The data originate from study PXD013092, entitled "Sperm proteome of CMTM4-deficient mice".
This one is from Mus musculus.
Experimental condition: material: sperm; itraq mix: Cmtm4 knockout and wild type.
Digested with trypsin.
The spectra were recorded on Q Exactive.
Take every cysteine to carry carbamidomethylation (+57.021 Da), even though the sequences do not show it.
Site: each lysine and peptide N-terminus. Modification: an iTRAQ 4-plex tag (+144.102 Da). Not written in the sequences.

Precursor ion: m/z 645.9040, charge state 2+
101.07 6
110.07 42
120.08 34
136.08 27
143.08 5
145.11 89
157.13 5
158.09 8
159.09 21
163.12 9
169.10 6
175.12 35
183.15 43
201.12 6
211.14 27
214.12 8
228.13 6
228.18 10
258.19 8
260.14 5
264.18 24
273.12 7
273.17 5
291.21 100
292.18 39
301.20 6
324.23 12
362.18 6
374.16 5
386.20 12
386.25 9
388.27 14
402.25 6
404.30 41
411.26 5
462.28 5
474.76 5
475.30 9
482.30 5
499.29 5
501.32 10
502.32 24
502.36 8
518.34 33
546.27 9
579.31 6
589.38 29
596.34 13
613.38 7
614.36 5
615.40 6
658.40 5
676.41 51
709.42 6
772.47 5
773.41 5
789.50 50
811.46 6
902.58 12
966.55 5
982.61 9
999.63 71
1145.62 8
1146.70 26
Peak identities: 291.21: y1; 404.30: y2; 518.34: y3; 589.38: y4; 676.41: y5; 789.50: y6; 902.58: y7; 999.63: y8; 292.18: b1; 502.32: b3; 615.40: b4; 501.32: y3-NH3; 658.40: y5-H2O; 772.47: y6-NH3; 982.61: y8-NH3; 264.18: a1; 183.15: internal-PI-CO; 201.12: internal-LS; 211.14: internal-PI; 228.13: internal-NI; 273.12: internal-SAN; 324.23: internal-PIL; 386.20: internal-LSAN; 411.26: internal-PILS; 482.30: internal-PILSA; 596.34: internal-PILSAN; 120.08: Imm-F; 145.11: tag ion
Peptide: FPILSANIK (almost certain)
Mods: only the fixed ones; Formula: C56[13C]6H103N13[15N]2O14; Error: -1.3 ppm; Intensity explained: 68%; Observed mass: 1289.793 Da